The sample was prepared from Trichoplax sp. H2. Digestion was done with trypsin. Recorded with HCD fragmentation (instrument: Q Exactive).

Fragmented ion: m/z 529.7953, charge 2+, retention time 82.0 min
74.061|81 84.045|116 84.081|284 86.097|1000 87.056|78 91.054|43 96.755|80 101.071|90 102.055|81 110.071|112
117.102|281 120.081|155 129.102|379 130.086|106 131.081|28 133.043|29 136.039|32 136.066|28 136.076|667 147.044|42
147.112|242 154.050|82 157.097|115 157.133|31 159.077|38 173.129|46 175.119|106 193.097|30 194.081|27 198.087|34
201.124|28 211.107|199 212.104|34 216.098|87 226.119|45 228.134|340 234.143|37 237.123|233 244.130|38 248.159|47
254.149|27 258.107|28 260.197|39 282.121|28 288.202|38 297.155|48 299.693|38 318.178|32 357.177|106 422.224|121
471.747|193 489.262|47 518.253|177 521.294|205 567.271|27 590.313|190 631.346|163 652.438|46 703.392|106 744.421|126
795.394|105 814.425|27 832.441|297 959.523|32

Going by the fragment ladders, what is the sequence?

The precursor is at m/z 529.7953, its charge is 2+, and its neutral mass is 1057.576 Da.

y ladder (C-terminus first), start = water + proton (19.018):
y1 147.112: +128.094 = K
y3 318.178: +171.066 = a gap that could be G + N
y5 518.253: +200.075 = a gap that could be A + E
y6 631.346: +113.093 = L/I
y7 744.421: +113.075 = L/I
y(n) 959.523: +215.102 = a gap that could be N + T, or Q + S
How far from the last y ion to MH+? 99.06 = V

b ladder from the N-terminus, baseline proton = 1.007:
b(n) 157.097: +156.090 = a gap that could be R, or G + V
b(n) 244.130: +87.033 = S

From b 157.097, y 959.523 and the neutral mass: 57.03 = G
From b 244.130, y 744.421 and the neutral mass: 71.04 = A

The steps fix VGSALL<gap 200.075><gap 171.066>K, where a mass stands for residues that they leave open. L stands for leucine or isoleucine, which have the same mass.

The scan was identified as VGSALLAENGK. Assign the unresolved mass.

AE accounts for the 200.075 gap (calc. 200.080).
NG accounts for the 171.066 gap (calc. 171.064).
The whole peptide comes to 1057.577 Da, against 1057.576 measured.

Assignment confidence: very high
Assigned peaks: 86.097 (imm. L/I), 129.102 (a(2)), 84.081 (imm. K-NH3), 147.112 (y(1)), 471.747 (y(10)-NH3(2+)), 518.253 (y(5)), 631.346 (y(6)), 744.421 (y(7)), 84.045 (imm. E-H2O), 157.097 (b(2)), 130.086 (y(1)-NH3), 216.098 (int GSA), 102.055 (imm. E), 87.056 (imm. N), 297.155 (b(4)-H2O), 226.119 (b(3)-H2O), 244.130 (b(3)), 198.087 (int GSA-H2O), 959.523 (y(10)), 318.178 (y(3))